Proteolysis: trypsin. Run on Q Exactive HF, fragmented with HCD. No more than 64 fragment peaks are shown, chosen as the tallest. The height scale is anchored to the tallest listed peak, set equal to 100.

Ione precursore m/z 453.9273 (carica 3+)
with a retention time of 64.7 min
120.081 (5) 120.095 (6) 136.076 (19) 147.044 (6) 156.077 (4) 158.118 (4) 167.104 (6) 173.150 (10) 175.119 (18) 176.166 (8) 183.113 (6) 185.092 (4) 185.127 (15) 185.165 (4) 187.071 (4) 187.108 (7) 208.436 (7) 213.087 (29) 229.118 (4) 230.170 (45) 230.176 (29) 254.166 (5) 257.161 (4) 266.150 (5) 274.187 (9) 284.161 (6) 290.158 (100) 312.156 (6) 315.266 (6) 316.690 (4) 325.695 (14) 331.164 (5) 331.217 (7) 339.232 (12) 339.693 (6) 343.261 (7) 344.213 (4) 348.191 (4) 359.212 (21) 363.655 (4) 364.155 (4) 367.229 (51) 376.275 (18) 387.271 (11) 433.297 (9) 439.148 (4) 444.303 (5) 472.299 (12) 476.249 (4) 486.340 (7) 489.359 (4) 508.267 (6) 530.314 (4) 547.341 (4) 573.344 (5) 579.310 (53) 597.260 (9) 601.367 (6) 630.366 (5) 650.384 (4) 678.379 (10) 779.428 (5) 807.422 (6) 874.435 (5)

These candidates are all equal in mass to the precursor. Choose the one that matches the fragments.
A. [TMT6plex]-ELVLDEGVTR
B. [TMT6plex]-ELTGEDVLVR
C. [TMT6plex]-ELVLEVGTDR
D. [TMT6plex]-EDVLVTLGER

Best fit: B

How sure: 0.99
Annotation: y1 = 175.119 | cleaved tag = 230.170 | y2-NH3 = 257.161 | y2 = 274.187 | a1 = 331.217 | b1 = 359.212 | y3 = 387.271 | a2 = 444.303 | b2 = 472.299 | y4 = 486.340 | b3 = 573.344 | y5 = 601.367 | b4 = 630.366 | b6 = 874.435